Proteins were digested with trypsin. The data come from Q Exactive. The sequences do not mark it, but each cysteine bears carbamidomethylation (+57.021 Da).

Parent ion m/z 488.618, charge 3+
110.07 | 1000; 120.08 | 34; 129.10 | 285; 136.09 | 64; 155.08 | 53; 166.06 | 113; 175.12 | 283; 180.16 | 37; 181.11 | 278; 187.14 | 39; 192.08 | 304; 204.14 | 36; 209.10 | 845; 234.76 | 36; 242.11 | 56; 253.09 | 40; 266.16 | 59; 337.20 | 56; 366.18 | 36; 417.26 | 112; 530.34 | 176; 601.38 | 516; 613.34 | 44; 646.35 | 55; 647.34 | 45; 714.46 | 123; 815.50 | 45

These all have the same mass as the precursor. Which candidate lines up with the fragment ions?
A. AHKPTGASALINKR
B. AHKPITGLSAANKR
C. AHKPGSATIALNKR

Choice C (AHKPGSATIALNKR). b and y ions that find a matching peak: 6 for A, 5 for B and 8 for C.

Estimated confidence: confident
Peak labels: 110.07 [imm H], 155.08 [internal PG], 175.12 [y1], 181.11 [a2], 209.10 [b2], 242.11 [internal PGS], 266.16 [internal HK], 337.20 [b3], 417.26 [y3], 530.34 [y4], 601.38 [y5], 714.46 [y6], 815.50 [y7]